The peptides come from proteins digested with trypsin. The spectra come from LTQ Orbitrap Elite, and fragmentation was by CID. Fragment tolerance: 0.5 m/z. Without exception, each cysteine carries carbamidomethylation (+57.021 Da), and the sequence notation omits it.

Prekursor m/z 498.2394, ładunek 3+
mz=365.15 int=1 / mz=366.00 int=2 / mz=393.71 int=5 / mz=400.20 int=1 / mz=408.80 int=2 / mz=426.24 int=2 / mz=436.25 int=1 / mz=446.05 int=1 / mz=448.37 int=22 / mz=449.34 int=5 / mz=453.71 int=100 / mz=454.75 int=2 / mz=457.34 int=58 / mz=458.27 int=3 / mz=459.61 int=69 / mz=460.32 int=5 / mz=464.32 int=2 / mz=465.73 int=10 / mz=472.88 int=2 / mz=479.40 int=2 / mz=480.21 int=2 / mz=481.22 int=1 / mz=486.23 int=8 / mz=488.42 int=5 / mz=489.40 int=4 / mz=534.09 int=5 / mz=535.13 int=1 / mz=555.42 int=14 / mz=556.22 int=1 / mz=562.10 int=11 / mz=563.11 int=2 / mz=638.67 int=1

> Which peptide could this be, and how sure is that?
* ESS(+79.97)PVPSPTLDRK	0.85
* ES(+79.97)SPVPSPTLDRK	0.10
The site of the modification is ambiguous.

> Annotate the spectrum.
- y8++, 457.34
- y10++ +PV, 555.42
- y8-H2O++, 448.37
- b5-H2O, 562.10
- prec-H3PO4+++, 465.73
- b5-H2O 13C, 563.11